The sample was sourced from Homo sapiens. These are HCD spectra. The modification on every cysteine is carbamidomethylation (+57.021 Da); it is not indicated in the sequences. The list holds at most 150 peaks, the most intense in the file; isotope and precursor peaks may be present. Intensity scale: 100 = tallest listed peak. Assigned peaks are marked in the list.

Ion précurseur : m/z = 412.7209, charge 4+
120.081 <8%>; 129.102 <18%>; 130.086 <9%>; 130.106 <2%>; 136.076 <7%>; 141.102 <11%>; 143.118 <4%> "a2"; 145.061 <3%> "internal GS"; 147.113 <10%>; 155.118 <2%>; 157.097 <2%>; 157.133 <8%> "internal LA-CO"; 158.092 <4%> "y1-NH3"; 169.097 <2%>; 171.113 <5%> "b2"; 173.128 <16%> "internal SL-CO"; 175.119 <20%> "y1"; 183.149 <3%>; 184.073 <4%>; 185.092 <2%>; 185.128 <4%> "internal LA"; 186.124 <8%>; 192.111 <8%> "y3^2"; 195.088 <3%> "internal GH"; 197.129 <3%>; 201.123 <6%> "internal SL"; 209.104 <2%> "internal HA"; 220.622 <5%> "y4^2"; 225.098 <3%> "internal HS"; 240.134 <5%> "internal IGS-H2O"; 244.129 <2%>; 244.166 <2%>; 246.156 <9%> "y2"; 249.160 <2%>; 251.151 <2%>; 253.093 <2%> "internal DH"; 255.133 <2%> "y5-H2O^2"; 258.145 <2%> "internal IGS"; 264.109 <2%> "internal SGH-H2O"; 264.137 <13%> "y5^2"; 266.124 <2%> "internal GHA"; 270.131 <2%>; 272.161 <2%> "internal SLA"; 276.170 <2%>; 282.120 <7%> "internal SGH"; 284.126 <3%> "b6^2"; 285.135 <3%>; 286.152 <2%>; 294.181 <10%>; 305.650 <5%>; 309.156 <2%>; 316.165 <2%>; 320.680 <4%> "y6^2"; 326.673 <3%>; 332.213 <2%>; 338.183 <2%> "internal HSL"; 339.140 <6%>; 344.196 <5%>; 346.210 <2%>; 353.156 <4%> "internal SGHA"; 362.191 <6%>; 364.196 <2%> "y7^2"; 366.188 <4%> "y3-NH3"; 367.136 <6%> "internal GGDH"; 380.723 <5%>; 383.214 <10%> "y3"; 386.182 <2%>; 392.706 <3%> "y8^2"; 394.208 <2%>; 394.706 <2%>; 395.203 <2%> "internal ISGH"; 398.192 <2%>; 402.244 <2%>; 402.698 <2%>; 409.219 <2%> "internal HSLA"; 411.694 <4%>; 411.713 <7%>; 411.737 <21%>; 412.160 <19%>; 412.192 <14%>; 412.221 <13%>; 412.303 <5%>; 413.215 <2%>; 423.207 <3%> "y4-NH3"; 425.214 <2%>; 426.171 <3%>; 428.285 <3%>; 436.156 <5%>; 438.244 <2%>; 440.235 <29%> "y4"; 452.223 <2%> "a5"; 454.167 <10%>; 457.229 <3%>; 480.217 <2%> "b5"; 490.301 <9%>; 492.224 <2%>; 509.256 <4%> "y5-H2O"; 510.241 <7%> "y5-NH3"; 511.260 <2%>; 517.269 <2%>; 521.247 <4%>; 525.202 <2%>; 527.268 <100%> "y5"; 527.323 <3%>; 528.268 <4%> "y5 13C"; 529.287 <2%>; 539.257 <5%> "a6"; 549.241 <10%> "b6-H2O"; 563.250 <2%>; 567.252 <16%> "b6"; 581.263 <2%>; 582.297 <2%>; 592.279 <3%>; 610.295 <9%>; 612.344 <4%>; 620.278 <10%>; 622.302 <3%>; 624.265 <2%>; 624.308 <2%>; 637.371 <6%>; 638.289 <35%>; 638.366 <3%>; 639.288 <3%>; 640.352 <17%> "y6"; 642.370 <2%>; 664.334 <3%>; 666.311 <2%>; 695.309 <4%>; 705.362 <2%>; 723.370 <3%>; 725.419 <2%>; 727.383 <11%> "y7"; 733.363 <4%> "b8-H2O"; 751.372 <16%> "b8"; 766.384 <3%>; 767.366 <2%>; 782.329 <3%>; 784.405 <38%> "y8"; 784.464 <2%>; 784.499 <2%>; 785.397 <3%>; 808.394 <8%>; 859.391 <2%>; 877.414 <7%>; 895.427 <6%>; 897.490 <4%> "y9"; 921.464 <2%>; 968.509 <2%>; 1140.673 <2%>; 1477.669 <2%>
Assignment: LGGDHSLAIGSISGHAR
Reliability: good
Chemical formula: C69H114N24O23 | Monoisotopic mass: 1646.8489 Da | Mass error: +3.4 ppm | Share of listed intensity explained: 50% | Cleavages seen: 12 of 16 | Organism: Homo sapiens | Residues whose order the peaks leave open: L1-G2, G3-H5, L7-A8